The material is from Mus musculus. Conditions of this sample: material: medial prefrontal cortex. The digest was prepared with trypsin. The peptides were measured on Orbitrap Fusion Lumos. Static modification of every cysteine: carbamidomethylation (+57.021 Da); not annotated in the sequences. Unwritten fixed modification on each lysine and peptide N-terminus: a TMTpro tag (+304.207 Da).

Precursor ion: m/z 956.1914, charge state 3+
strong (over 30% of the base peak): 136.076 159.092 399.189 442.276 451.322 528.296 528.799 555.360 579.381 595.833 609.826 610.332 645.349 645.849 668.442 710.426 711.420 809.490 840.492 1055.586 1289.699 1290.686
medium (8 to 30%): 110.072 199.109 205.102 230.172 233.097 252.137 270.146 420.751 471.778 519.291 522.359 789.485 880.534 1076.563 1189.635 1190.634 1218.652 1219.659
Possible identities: {"HLLGDTNYAWPTAEIAVMGAK": "99%"}
Modified residues: only the fixed ones
Molecular formula: C118[13C]14H206N28[15N]4O36S
Calculated monoisotopic mass: 2865.5344 Da
Matched intensity: 81%
Cleavages seen: 13 of 20
From protein: Propionyl-CoA carboxylase beta chain, mitochondrial (Pccb, Q99MN9)
Residues: 448-468
Stretches of unproven order: G4-D5, T6-N7, W10-I15
Marked peaks:
y1	451.322
y2	522.359
y3	579.381
y4	710.426
y5	809.490
y6	880.534
b1	442.276
b2	555.360
b3	668.442
b5	840.492
b5^2	420.751
b7	1055.586
b7^2	528.296
b8	1218.652
b8^2	609.826
b9	1289.699
b9^2	645.349
b7-18^2	519.291
int(PT)	199.109
int(PTA-18)	252.137
int(PTA)	270.146
int(PTAE)	399.189
H immonium	110.072
Y immonium	136.076
W immonium	159.092
b7^2 isotope	528.799
b8^2 isotope	610.332
b9^2 isotope	645.849
b8 isotope	1219.659